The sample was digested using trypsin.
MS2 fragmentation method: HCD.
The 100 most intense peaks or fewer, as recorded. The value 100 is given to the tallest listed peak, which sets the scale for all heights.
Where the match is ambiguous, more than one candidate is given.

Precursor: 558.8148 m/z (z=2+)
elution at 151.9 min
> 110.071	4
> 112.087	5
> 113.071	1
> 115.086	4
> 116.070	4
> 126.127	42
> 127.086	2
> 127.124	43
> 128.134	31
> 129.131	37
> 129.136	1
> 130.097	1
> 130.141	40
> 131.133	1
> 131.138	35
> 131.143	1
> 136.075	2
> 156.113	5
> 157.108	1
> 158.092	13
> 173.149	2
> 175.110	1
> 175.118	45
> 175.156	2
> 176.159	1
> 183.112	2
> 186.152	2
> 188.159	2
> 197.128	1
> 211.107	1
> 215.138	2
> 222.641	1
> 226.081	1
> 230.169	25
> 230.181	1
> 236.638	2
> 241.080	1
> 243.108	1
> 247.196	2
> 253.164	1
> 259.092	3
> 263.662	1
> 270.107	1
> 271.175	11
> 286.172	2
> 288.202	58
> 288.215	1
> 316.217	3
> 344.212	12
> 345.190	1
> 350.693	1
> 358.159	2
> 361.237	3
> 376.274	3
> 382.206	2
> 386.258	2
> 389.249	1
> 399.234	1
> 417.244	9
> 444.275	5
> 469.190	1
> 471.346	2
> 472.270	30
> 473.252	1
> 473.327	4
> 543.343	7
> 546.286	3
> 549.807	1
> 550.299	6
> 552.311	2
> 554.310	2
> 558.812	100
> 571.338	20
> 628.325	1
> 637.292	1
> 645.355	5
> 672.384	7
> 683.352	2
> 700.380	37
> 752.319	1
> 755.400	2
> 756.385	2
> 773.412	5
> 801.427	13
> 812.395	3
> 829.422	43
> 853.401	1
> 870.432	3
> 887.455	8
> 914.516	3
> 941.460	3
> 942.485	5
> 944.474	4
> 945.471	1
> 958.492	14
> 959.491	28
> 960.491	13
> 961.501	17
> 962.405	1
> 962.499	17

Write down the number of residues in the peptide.
Peptide length = 7 residues.

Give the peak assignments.
y1 +R = 175.118, y2 +L = 288.202, y3 +E = 417.244, y4 +E = 546.286, y5 +V = 645.355, y6 +Q = 773.412, b1 +(+229.16)-N = 344.212, b2 +Q = 472.270, b3 +V = 571.338, b4 +E = 700.380, b5 +E = 829.422, y1-H2O = 157.108, y1-NH3 = 158.092, y2-NH3 = 271.175, y3-H2O = 399.234, y5-NH3 = 628.325, y6-H2O = 755.400, y6-NH3 = 756.385, b3-NH3 = 554.310, b4-NH3 = 683.352, b5-NH3 = 812.395, a1 = 316.217, a2 = 444.275, a3 = 543.343, a4 = 672.384, a5 = 801.427, prec-H2O++ = 549.807, prec-NH3++ = 550.299, prec++ = 558.812, internal EE-H2O = 241.080, internal EE = 259.092, internal VEE = 358.159, Imm-R-NH3 = 112.087, cleaved tag = 230.169, reporter = 126.127, reporter = 127.124, reporter = 128.134, reporter = 129.131, reporter = 129.136, reporter = 130.141, reporter = 131.133, reporter = 131.138, reporter = 131.143

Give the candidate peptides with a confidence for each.
(+229.16)-NQVEELR
Match confidence: very high, 99%

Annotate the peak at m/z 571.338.
For m/z 571.338, the assignment is b3: the first 3 residues (NQV), charge 1+.

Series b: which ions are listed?
b1, b2, b3, b4 and b5.

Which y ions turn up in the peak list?
y1, y2, y3, y4, y5 and y6.